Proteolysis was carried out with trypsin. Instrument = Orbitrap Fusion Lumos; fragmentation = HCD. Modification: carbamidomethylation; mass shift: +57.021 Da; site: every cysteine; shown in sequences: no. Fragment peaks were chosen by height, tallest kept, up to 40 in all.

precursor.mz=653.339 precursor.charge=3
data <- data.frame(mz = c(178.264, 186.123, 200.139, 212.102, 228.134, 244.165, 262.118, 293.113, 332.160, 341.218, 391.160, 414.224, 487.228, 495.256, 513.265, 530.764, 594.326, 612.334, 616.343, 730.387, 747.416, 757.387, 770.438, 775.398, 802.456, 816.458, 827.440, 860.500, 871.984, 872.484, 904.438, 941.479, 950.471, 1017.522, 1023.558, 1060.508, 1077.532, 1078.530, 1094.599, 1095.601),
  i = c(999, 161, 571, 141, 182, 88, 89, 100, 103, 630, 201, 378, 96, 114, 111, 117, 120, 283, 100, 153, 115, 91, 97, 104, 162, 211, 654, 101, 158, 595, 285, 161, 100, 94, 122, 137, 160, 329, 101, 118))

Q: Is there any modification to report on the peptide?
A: Negative.

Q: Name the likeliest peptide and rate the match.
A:
  SPAGSIVYELNPNFQPPK: very strong

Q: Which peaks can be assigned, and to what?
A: NP internal at 212.102 | a3 at 228.134 | y2 at 244.165 | NF internal at 262.118 | YE internal at 293.113 | y3 at 341.218 | y7^2+ at 414.224 | PNFQ internal at 487.228 | b6-18 at 495.256 | b6 at 513.265 | b7-18 at 594.326 | b7 at 612.334 | y5 at 616.343 | y6 at 730.387 | b8-18 at 757.387 | b8 at 775.398 | y7 at 827.440 | b9 at 904.438 | y8 at 941.479 | b10 at 1017.522
Probable second peptide in the scan: LPAYLTIQMVR, charge 2, m/z 652.87; its peaks: y6 at 747.416 | y7 at 860.500 | y8 at 1023.558 | y9 at 1094.599